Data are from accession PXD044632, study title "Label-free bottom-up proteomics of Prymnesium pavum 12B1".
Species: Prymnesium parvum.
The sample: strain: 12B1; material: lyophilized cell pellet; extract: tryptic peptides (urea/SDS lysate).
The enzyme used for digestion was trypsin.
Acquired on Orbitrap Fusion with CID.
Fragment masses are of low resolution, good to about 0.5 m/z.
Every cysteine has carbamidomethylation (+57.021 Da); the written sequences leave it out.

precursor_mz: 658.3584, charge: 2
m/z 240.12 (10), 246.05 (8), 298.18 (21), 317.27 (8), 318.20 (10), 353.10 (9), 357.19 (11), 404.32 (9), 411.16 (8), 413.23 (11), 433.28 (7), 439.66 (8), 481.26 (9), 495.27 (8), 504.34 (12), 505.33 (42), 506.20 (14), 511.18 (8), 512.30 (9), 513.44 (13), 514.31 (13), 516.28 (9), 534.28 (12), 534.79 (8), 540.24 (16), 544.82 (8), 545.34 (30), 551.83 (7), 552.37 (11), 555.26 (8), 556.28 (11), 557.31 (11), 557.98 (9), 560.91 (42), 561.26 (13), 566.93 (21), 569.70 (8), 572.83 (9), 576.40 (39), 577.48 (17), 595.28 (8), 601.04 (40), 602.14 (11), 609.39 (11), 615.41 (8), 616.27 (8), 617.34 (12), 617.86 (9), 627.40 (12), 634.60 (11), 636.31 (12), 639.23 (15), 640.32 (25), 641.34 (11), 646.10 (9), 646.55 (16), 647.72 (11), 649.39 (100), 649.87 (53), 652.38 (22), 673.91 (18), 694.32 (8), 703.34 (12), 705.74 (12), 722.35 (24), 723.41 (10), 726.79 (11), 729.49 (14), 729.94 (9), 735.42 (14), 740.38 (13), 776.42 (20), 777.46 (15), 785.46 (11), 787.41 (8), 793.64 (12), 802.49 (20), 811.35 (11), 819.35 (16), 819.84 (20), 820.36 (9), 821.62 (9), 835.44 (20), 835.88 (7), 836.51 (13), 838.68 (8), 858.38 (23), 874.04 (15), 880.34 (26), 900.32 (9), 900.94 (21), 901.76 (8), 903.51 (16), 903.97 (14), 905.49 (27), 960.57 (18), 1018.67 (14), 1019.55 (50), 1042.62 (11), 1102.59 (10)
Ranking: {"SPLLESLASTAAR": "99%"}
PTMs: none
Calculated monoisotopic mass: 1314.7143 Da
Explained intensity: 24%
Bond coverage: 7 of 12
Organism: Prymnesium parvum
Order not fixed by the main ion series: S1-L3, S9-T10, A11-R13
Peak annotations:
- 317.27: y3
- 505.33: y5
- 576.40: y6
- 776.42: y8
- 905.49: y9
- 1018.67: y10
- 298.18: b3
- 540.24: b5
- 627.40: b6
- 740.38: b7
- 609.39: b6-H2O
- 512.30: a5
- 649.39: precursor-H2O(2+)
- 506.20: y5 isotope
- 577.48: y6 isotope